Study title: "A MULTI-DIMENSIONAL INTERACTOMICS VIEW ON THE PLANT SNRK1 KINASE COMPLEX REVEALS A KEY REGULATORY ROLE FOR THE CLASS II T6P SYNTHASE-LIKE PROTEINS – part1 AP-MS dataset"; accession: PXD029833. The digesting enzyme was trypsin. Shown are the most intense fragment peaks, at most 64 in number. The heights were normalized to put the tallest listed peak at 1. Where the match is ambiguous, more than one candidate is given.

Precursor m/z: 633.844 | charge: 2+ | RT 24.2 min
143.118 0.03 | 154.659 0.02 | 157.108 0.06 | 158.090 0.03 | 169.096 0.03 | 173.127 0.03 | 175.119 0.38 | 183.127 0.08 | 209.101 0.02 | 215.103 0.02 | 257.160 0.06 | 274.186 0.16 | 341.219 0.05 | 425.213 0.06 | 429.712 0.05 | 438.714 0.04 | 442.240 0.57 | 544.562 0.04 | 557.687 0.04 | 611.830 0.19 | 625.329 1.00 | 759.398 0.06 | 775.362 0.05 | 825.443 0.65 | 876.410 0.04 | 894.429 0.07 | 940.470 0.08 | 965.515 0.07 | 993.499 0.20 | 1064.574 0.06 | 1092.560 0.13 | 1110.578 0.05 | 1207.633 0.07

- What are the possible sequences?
  1. RAVDYTSTVVR | confident, 99%

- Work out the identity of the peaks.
  y_1+ = 175.119 | y_2+ = 274.186 | y_7+ = 825.443 | y_8+ = 940.470 | y_10+ = 1110.578 | b_4+ = 442.240 | b_8+ = 894.429 | b_9+ = 993.499 | b_10+ = 1092.560 | y_1-H2O+ = 157.108 | y_1-NH3+ = 158.090 | y_2-NH3+ = 257.160 | b_4-NH3+ = 425.213 | b_8-H2O++ = 438.714 | a_10+ = 1064.574 | precursor-NH3++ = 625.329 | internal VD = 215.103

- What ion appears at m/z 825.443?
  You are looking at y_7+ at m/z 825.443, which corresponds to the last 7 residues (YTSTVVR), charge 1+.

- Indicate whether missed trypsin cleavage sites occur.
  After R1; 1 in total.

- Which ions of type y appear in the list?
  y1, y2, y7, y8 and y10.